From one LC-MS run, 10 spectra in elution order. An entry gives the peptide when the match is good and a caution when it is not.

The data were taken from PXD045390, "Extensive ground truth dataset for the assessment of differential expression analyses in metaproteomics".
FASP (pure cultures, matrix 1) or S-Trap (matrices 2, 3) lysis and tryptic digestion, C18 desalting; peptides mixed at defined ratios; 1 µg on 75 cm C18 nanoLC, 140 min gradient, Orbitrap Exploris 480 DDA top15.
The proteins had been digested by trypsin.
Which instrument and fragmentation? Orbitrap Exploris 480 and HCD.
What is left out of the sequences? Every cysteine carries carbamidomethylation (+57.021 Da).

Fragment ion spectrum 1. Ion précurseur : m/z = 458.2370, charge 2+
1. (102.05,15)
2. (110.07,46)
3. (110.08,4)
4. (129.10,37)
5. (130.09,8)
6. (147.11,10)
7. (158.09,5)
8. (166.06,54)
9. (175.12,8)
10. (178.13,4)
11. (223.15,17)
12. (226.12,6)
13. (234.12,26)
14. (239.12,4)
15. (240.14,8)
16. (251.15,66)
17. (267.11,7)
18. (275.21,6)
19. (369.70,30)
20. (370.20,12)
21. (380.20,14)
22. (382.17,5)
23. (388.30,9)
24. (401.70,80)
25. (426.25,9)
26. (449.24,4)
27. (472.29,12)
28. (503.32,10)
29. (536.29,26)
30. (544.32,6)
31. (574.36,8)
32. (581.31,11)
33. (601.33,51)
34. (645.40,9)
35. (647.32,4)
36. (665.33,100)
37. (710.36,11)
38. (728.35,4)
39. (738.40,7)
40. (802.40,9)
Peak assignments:
102.05,imm E
110.07,imm H
158.09,y(1)-17
175.12,y(1)
223.15,a(2)
239.12,internal-HE-28
251.15,b(2)
267.11,internal-HE
369.70,y(6)-64^2
380.20,b(3)
401.70,y(6)^2
449.24,prec-18^2
536.29,y(4)
601.33,y(5)-64
647.32,y(5)-18
665.33,y(5)
Peptide: IHELM(ox)TR
Conf.: moderate
Other possibilities: nothing close

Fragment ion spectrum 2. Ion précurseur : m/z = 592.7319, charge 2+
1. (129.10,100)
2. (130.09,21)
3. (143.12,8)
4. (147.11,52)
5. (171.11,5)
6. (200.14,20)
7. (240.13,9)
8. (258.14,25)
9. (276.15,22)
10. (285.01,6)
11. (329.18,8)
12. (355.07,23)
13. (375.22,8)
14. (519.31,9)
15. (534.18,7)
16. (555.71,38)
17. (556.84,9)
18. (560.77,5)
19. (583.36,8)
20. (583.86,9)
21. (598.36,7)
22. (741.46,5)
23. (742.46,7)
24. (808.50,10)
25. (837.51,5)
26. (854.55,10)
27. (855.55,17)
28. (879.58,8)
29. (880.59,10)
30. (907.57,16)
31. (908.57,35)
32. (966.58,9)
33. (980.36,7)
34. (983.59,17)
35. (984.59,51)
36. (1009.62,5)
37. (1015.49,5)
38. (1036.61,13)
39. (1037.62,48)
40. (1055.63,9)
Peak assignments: none made
Peptide: unassigned
A peptide near this m/z would explain some peaks: AKEIRPIVEK, 2+, precursor 591.86. Ions: y(1) 147.11, b(2) 200.14, y(2) 276.15, b(3) 329.18, y(3) 375.22, y(6) 741.46, b(7) 808.50, y(7) 854.55, b(8) 907.57, y(8) 983.59, b(9) 1036.61

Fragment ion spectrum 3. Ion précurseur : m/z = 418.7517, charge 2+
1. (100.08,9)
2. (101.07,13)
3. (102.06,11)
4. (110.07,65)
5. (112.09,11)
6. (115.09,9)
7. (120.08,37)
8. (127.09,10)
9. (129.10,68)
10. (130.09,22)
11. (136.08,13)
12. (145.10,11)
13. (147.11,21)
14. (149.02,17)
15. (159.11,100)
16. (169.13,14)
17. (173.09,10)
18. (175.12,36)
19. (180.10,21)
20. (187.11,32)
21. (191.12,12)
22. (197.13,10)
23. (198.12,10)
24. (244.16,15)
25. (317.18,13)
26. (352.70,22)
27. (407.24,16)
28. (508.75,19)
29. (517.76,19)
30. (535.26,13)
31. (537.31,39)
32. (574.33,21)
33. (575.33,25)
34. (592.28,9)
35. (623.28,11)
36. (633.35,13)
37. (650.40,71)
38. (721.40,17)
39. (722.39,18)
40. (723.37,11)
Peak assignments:
110.07,imm H
129.10,y(1)-18
130.09,y(1)-17
147.11,y(1)
159.11,a(2)
187.11,b(2)
244.16,y(2)
407.24,internal-LGVH
537.31,y(5)
575.33,b(6)-18
650.40,y(6)
Peptide: SVLGVHPK
Conf.: moderate
Other possibilities: nothing close

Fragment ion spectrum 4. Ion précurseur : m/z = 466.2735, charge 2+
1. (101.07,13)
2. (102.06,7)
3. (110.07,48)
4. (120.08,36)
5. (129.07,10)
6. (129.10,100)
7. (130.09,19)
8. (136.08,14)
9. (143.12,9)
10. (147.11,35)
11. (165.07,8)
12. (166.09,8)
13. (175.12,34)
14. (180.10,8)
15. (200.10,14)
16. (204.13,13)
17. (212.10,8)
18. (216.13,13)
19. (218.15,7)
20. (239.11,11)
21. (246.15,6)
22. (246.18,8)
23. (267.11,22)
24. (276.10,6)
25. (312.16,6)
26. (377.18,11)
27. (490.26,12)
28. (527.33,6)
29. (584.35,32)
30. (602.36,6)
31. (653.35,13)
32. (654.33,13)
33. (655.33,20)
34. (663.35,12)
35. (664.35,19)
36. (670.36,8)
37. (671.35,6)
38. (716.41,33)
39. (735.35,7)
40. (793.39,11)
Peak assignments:
129.10,y(1)-18
130.09,y(1)-17
147.11,y(1)
216.13,b(2)
246.18,y(2)
602.36,y(5)
716.41,y(6)
Peptide: SKNWGIVK
Conf.: moderate
Other possibilities: nothing close

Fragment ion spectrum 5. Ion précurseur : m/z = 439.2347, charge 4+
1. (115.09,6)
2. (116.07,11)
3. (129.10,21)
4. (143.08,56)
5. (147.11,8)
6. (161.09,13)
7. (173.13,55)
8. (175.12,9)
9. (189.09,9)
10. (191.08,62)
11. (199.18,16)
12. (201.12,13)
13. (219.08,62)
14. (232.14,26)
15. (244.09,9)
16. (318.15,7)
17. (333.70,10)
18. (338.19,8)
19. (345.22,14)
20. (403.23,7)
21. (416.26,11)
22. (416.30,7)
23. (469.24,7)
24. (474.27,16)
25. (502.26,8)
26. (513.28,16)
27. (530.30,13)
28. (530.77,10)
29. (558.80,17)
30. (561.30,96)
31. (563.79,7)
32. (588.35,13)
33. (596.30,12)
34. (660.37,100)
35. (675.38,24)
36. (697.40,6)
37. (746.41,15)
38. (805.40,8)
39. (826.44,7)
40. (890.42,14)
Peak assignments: none made
Peptide: unknown
A peptide near this m/z would explain some peaks: SMVSAVER, 2+, precursor 439.72. Ions: y(1) 175.12, b(2) 219.08, b(3) 318.15, y(3) 403.23, y(4) 474.27, y(5) 561.30, y(6) 660.37

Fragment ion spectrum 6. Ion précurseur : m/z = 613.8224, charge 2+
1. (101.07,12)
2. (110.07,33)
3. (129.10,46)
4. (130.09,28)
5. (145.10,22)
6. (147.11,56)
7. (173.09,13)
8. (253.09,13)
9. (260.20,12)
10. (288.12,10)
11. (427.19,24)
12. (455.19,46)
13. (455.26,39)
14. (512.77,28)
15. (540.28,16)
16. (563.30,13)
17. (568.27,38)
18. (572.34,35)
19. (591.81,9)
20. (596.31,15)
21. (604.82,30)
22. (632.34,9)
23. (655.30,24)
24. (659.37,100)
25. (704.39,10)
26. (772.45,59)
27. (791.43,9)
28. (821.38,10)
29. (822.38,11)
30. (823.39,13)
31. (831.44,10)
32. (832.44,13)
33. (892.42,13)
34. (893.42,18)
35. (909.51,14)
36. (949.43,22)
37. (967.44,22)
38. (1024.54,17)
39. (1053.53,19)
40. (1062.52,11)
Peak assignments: none made
Peptide: no confident match

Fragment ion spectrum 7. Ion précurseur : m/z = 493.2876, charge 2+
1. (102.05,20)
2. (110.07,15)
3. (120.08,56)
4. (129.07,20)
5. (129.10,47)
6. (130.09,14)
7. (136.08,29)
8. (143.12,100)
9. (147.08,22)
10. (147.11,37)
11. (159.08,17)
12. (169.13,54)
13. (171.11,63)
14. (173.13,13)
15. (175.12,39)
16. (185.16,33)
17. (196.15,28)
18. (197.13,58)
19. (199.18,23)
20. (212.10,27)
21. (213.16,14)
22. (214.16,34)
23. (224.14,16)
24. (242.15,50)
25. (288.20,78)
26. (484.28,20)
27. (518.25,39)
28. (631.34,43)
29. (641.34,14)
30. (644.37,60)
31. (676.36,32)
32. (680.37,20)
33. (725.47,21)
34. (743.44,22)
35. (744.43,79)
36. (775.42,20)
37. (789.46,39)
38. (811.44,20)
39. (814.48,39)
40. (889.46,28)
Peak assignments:
175.12,y(1)
214.16,a(2)
224.14,b(2)-18
242.15,b(2)
288.20,y(2)
484.28,prec-18^2
518.25,y(4)
631.34,y(5)
680.37,b(6)-18
744.43,y(6)
Peptide: QILIDDIR
Conf.: strong
Other possibilities: nothing close
Mods: none | Mass error: +0.3 ppm | Bonds covered: 5 of 7

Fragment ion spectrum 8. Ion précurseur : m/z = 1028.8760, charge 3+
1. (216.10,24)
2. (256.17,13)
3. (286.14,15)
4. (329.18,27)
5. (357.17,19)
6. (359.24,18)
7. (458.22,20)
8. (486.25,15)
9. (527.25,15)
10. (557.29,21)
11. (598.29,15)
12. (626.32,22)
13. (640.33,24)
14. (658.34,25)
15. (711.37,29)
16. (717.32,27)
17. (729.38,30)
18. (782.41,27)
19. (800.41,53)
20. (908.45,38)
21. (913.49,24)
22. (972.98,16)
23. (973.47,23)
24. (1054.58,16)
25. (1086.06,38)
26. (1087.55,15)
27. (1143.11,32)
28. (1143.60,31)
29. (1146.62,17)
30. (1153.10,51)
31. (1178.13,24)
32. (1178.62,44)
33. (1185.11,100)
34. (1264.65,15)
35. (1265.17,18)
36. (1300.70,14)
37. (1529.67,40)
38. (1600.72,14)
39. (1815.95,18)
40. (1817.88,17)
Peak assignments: none made
Peptide: none found
A peptide near this m/z would explain some peaks: AAITEATAAILIEPVQGEGGVRPATPEFM(ox)K, 3+, precursor 1028.55. Ions: b(3) 256.17, b(5) 486.25, b(6) 557.29, b(7) 658.34, b(8) 729.38

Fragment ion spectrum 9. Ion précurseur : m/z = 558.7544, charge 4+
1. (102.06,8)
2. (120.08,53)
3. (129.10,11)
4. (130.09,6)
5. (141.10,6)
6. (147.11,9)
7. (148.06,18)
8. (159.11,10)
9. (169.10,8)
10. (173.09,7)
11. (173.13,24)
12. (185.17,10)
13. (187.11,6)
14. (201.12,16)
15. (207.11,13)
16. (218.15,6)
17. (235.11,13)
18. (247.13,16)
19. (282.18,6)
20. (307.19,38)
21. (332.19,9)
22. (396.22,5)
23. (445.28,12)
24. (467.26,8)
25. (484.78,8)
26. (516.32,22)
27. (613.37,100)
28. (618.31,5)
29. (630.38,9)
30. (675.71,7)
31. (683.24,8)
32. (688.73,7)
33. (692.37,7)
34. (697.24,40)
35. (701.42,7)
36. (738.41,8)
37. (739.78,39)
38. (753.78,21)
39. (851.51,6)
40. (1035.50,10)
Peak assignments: none made
Peptide: unidentified

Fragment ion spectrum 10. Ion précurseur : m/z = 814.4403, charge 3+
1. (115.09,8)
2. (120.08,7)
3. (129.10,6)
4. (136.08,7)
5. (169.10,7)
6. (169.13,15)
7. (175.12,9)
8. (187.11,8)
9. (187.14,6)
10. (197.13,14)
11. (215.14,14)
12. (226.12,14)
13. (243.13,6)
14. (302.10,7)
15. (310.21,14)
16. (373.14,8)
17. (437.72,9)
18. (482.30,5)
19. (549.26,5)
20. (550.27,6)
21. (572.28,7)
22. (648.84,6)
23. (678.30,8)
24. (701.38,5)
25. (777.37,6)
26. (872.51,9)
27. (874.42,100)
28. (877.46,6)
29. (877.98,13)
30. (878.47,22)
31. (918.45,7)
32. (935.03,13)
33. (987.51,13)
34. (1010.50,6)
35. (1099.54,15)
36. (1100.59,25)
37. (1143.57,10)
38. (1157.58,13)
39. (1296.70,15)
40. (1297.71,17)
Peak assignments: none made
Peptide: unidentified